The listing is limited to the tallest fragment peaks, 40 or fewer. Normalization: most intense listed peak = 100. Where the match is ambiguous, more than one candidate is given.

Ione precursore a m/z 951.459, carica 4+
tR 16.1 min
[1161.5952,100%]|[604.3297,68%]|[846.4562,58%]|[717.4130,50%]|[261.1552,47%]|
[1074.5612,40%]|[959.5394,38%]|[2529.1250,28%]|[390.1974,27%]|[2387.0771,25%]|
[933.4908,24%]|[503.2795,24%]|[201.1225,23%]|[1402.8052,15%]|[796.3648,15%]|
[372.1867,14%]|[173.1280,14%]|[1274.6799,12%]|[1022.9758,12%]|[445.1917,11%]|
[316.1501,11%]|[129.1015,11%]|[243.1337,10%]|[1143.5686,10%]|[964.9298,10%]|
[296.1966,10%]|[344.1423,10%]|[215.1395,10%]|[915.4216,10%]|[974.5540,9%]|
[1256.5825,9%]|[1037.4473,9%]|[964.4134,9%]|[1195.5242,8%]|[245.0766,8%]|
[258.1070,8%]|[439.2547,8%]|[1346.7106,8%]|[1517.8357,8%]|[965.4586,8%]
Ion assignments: 261.1552 y3; 390.1974 y4; 503.2795 y5; 604.3297 y6; 717.4130 y7; 846.4562 y8; 959.5394 y9; 1074.5612 y10; 1161.5952 y11; 1274.6799 y12; 201.1225 b2; 1256.5825 b11; 915.4216 b16(2+); 2387.0771 b21; 796.3648 b21(3+); 2529.1250 b23; 129.1015 y1-H2O; 372.1867 y4-H2O; 296.1966 b3-H2O; 173.1280 a2; 215.1395 IT internal; 243.1337 LE internal; 245.0766 DE internal; 258.1070 DAA internal; 316.1501 LSD internal; 344.1423 EVD internal; 445.1917 SDLE internal
Proposed peptides:
1. LSIM[Oxidation]TSENHLNNSDKEVDEVDAALSDLEITLEGGK [0.90]
PTMs: oxidation on M4
Calculated monoisotopic mass: 3801.8102 Da
Intensity explained: 83%
Measured neutral mass: 3801.807 Da

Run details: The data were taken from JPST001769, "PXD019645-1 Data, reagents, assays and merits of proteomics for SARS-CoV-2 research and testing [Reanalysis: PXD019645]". enzyme=trypsin. Instrument: Orbitrap Fusion Lumos.